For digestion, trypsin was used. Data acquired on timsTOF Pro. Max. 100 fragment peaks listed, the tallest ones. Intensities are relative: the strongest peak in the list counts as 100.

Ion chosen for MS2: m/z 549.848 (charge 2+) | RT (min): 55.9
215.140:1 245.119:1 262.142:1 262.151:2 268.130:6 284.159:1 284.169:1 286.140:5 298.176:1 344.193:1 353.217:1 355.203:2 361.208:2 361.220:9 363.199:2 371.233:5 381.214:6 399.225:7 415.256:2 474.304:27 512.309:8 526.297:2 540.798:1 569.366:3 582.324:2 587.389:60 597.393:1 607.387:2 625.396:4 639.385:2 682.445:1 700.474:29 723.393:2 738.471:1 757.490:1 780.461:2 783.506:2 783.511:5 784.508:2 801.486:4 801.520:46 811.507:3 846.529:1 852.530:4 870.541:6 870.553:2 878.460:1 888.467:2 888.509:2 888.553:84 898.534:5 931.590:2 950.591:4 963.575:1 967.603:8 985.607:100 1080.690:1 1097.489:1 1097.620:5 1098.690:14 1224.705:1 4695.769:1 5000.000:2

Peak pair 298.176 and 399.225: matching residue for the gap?
The observed gap, 101.049, agrees with the residue mass of threonine (T), 101.048.

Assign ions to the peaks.
mz,ion
262.15,y2
361.22,y3
474.30,y4
587.39,y5
700.47,y6
801.52,y7
888.55,y8
985.61,y9
298.18,b3
399.23,b4
512.31,b5
625.40,b6
738.47,b7
344.19,y3-NH3
783.51,y7-H2O
870.54,y8-H2O
967.60,y9-H2O
381.21,b4-H2O
607.39,b6-H2O
371.23,a4
1098.69,parent
215.14,int(TI)
268.13,int(PST-H2O)
286.14,int(PST)
415.26,int(STIL)
784.51,y7-H2O iso1

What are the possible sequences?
{"IPSTILLVSR": 0.99}